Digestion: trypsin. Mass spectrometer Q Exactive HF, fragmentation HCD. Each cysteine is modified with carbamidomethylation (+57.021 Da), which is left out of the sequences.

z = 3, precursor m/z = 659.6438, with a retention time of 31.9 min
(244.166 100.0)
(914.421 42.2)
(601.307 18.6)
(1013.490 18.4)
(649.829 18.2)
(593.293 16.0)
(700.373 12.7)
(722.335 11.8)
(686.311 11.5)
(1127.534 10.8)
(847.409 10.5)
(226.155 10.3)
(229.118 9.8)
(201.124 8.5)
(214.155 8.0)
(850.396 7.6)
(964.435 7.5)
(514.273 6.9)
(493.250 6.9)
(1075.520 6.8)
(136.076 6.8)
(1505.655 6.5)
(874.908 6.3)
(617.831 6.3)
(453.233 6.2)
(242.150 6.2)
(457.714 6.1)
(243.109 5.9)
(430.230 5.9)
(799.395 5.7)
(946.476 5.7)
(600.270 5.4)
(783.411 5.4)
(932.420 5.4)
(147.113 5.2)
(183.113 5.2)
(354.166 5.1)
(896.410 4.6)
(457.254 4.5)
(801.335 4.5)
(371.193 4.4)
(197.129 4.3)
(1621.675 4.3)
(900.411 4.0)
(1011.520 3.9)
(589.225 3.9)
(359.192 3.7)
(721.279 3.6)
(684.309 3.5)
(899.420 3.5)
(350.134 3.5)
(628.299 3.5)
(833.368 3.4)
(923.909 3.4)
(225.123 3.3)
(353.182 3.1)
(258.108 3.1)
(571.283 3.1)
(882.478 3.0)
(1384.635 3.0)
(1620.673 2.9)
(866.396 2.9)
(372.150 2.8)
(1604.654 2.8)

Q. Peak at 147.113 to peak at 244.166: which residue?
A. The gap amounts to 97.053; the matching residue is proline (P) at residue mass 97.053.

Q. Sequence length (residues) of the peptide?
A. Its length is 17 residues.

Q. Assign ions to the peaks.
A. y1 147.11 | y2 244.17 | y3 359.19 | y4 430.23 | y5 593.29 | y6 722.34 | y7 850.40 | y8 964.44 | y15^2+ 874.91 | y16^2+ 932.42 | b2 229.12 | b7 799.40 | b8 914.42 | b8^2+ 457.71 | b9 1013.49 | b10 1127.53 | b11^2+ 628.30 | b12 1384.64 | y2-H2O 226.16 | y7-NH3 833.37 | y15-NH3^2+ 866.40 | y16-NH3^2+ 923.91 | b8-H2O 896.41 | b12-NH3^2+ 684.31 | a2 201.12 | internal NQ 243.11 | internal QE 258.11 | internal YAD 350.13 | internal NQE 372.15 | imm. Y 136.08

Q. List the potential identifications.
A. LDGDRLEDVNQEYADPK
Probability: 0.99
Could also be: none found
Looks chimeric with: QLEVM[Oxidation]VSGPGAGR, charge 2, m/z 658.83; its peaks: b2 242.15 | b3 371.19 | y5 457.25 | y6 514.27 | y7 601.31 | y8 700.37 | y9 847.41 | y10 946.48 | y11 1075.52